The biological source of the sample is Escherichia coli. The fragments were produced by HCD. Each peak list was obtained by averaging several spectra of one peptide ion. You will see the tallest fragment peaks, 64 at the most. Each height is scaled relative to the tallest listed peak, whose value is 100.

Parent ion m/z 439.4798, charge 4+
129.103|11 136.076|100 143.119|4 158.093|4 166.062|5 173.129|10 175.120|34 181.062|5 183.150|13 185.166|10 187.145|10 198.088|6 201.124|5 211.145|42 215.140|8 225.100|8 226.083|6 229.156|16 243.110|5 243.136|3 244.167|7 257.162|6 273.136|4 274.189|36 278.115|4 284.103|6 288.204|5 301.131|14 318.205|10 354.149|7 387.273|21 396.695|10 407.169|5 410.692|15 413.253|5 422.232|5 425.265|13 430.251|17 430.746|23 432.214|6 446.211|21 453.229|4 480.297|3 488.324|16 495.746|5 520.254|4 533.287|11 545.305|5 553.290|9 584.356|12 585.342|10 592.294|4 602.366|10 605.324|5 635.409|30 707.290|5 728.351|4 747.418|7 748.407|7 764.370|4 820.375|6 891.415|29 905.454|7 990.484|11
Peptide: YHPHGDLAVYNTIVR
Match probability: 99%
Also possible: none
Backbone bonds with an ion: 10 of 14
Fragment matches:
129.103|11(?) 136.076|100(imm. Y) 143.119|4(?) 158.093|4(y1-NH3) 166.062|5(?) 173.129|10(?) 175.120|34(y1) 181.062|5(?) 183.150|13(?) 185.166|10(?) 187.145|10(TI-CO internal) 198.088|6(?) 201.124|5(?) 211.145|42(?) 215.140|8(TI internal) 225.100|8(?) 226.083|6(?) 229.156|16(?) 243.110|5(?) 243.136|3(?) 244.167|7(?) 257.162|6(y2-NH3) 273.136|4(a2) 274.189|36(y2) 278.115|4(YN internal) 284.103|6(?) 288.204|5(?) 301.131|14(b2) 318.205|10(?) 354.149|7(b6^2) 387.273|21(y3) 396.695|10(?) 407.169|5(PHGD internal) 410.692|15(b7^2) 413.253|5(?) 422.232|5(?) 425.265|13(?) 430.251|17(?) 430.746|23(?) 432.214|6(?) 446.211|21(b8^2) 453.229|4(?) 480.297|3(?) 488.324|16(y4) 495.746|5(b9^2) 520.254|4(PHGDL internal) 533.287|11(?) 545.305|5(?) 553.290|9(?) 584.356|12(y5-H2O) 585.342|10(y5-NH3) 592.294|4(?) 602.366|10(y5) 605.324|5(?) 635.409|30(?) 707.290|5(b6) 728.351|4(?) 747.418|7(y6-H2O) 748.407|7(y6-NH3) 764.370|4(?) 820.375|6(b7) 891.415|29(b8) 905.454|7(?) 990.484|11(b9)